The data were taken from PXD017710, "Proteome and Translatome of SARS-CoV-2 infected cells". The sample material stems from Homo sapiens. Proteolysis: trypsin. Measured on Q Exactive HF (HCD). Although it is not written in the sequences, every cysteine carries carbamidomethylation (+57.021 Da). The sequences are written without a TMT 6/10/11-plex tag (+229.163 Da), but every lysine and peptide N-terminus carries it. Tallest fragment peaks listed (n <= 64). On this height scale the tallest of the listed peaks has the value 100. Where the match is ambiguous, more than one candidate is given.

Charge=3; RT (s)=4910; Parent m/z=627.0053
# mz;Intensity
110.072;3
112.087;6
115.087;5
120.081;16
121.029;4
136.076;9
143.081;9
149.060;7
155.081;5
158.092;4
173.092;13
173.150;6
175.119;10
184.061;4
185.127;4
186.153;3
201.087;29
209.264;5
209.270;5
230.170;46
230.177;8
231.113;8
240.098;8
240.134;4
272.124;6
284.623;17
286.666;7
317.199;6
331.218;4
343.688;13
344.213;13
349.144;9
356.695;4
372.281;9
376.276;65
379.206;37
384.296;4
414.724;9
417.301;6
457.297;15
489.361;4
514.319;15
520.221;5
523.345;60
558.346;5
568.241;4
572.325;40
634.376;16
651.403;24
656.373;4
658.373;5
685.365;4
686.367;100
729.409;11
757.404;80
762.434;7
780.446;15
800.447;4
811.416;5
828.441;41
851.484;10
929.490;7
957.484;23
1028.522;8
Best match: NLDNAAEAAEQFK
Chance of being right: 0.99
Also possible: none
Formula: C76[13C]8H133N19[15N]2O27
Calculated monoisotopic mass: 1877.9889 Da
Precursor mass error: +2.8 ppm
Intensity explained: 71%
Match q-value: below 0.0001
Organism: Homo sapiens
Order not fixed by the main ion series: none
Ion assignments:
115.087,int. AA-CO
120.081,imm(F)
143.081,int. AA
173.092,int. AE-CO
201.087,int. AE
230.170,cleaved tag
272.124,int. AAE
344.213,b1
376.276,y1
457.297,b2
523.345,y2
572.325,b3
634.376,y3-NH3
651.403,y3
658.373,a4
686.367,b4
729.409,a5
757.404,b5
762.434,y4-H2O
780.446,y4
800.447,a6
811.416,b6-NH3
828.441,b6
851.484,y5
929.490,a7
957.484,b7
1028.522,b8